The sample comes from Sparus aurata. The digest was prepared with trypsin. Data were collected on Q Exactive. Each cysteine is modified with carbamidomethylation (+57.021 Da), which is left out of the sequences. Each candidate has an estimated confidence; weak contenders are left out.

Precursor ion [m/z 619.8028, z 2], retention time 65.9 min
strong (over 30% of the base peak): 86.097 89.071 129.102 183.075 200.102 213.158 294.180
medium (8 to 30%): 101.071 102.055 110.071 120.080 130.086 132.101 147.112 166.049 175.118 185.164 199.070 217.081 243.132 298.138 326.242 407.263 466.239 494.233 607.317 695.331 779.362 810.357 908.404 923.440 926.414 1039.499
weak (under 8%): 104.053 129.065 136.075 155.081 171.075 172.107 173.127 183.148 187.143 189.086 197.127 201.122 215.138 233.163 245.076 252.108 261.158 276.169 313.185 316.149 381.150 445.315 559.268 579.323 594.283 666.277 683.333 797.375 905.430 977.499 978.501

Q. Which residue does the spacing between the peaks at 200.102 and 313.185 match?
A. gap=113.083; residue=leucine or isoleucine (L/I); residue mass=113.084

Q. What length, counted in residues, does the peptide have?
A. Length: 11 residues.

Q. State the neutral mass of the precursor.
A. 1237.591 Da, calculated as (m/z − 1.00728) × 2.

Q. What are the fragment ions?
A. 86.097 is L/I immonium, 101.071 is Q immonium, 102.055 is E immonium, 110.071 is H immonium, 132.101 is y(1), 172.107 is a(2), 183.075 is b(2)-NH3, 200.102 is b(2), 243.132 is y(2)-H2O, 313.185 is b(3), 381.150 is int. ENH, 494.233 is int. LENH, 683.333 is y(6), 779.362 is y(7)-H2O, 797.375 is y(7), 908.404 is y(8)-H2O, 926.414 is y(8), 1039.499 is y(9)

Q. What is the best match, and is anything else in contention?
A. {"AQLENHIGDEL": "90%"}

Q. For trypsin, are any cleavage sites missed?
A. Zero missed sites.